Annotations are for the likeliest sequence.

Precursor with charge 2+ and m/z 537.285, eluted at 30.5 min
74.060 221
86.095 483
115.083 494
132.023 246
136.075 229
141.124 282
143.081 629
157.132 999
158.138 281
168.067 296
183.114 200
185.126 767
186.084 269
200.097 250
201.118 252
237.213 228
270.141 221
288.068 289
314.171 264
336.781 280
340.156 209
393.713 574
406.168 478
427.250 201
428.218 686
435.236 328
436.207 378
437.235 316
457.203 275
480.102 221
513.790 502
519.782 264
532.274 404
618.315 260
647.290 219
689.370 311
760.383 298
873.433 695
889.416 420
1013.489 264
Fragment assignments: 532.274 [y5] | 647.290 [y6 +D] | 760.383 [y7 +L] | 889.416 [y8 +E] | 185.126 [b2 +AI] | 314.171 [b3 +E] | 427.250 [b4 +L] | 436.207 [y8-H2O++] | 157.132 [a2] | 86.095 [immonium L/I]
Leading candidate: AIELDPSNSK [good, 90%]
Mods: none; Formula: C45H76N12O18; Share of listed intensity explained: 31%; Bonds covered: 4 of 9; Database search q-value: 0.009; Precursor neutral mass: 1072.555 Da; Residues whose order the peaks leave open: A1-I2, P6-K10

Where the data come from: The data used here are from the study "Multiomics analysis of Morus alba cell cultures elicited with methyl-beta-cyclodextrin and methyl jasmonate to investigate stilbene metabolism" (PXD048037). Derived from Morus alba. Sample details: material: suspension culture cells; extract: total protein, phenol extraction, tryptic digest. The peptides come from proteins digested with trypsin. Instrument and fragmentation method: 6550 iFunnel Q-TOF LC/MS, CID.